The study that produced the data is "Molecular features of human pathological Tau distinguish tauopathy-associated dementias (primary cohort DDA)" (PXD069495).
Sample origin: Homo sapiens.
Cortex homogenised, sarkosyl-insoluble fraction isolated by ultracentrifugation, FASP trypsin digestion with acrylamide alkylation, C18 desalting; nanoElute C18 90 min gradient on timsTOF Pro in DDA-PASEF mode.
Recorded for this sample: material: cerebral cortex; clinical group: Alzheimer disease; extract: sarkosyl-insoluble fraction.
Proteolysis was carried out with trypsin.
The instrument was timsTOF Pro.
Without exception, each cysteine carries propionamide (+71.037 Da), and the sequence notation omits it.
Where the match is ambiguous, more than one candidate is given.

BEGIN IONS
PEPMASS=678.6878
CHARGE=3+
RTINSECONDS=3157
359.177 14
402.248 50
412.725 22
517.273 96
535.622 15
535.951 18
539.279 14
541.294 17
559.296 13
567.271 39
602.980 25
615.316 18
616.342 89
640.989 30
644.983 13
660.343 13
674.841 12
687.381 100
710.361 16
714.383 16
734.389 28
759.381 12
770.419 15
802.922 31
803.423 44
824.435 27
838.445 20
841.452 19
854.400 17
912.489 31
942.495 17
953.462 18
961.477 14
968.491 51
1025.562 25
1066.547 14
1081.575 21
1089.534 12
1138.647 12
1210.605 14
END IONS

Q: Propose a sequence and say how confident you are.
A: INMAHLCVIGSHAVN(+0.98)GVAR (prob. 99%)

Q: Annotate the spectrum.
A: 687.381 y7, 517.273 y5, 616.342 y6, 968.491 y10, 402.248 y4, 803.423 y15++ isotope, 567.271 b5, 802.922 y15++, 640.989 y18+++, 734.389 y14++, 824.435 y8, 602.980 y17+++, 412.725 y8++, 1081.575 y11, 838.445 y16++, 953.462 b8, 541.294 y11++, 854.400 b7, 1210.605 b11, 359.177 b3, 539.279 a5, 1066.547 b9, 559.296 y16+++, 759.381 b14++